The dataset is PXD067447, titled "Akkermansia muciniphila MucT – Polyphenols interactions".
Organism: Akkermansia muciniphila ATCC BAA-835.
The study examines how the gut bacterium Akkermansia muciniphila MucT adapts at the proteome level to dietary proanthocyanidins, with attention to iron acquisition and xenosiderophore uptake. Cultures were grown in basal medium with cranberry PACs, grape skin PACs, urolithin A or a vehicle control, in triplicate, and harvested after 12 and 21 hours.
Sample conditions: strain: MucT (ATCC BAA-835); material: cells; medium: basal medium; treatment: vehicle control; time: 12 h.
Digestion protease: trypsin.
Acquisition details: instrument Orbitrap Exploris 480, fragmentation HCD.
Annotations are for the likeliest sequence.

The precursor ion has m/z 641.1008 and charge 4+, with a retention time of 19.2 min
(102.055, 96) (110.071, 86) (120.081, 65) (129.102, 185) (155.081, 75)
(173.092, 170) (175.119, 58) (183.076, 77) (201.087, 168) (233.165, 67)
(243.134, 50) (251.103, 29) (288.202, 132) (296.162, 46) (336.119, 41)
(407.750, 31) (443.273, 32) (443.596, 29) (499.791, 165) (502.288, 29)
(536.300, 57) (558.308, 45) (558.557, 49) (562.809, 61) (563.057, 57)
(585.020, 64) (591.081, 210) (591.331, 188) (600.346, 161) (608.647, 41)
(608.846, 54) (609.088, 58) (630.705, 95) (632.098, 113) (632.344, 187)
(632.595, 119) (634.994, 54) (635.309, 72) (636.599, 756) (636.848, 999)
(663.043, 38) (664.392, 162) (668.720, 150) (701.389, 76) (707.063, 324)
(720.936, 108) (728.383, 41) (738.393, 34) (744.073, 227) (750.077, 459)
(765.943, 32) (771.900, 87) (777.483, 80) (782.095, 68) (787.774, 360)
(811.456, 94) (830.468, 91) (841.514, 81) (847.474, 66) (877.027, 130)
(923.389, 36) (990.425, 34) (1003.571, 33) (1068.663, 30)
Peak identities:
| m/z | ion |
|---|---|
| 175.119 | y1 |
| 288.202 | y2 |
| 407.750 | y6^2 |
| 536.300 | y8^2 |
| 600.346 | y9^2 |
| 664.392 | y10^2 |
| 720.936 | y11^2 |
| 777.483 | y12^2 |
| 841.514 | y13^2 |
| 877.027 | y14^2 |
| 585.020 | y14^3 |
| 630.705 | y15^3 |
| 668.720 | y16^3 |
| 707.063 | y17^3 |
| 750.077 | y18^3 |
| 562.809 | y18^4 |
| 787.774 | y19^3 |
| 591.081 | y19^4 |
| 811.456 | y20^3 |
| 201.087 | b2 |
| 183.076 | b2-H2O |
| 296.162 | b3-H2O |
| 990.425 | b9-H2O |
| 102.055 | a1 |
| 173.092 | a2 |
| 636.599 | parent-H2O^4 |
| 636.848 | parent-NH3^4 |
| 243.134 | LE internal |
| 110.071 | Imm-H |
| 563.057 | y18^4 M+1 |
| 591.331 | y19^4 M+1 |
Best hit: EALEDNHAQLLKKQEQLREIR
Estimated confidence: 0.99
Theoretical neutral mass: 2560.3721 Da; Bonds covered: 16 of 20; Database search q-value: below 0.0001; Protein match: Uncharacterized protein (Amuc_1485, B2UL34); Position in protein: 113-133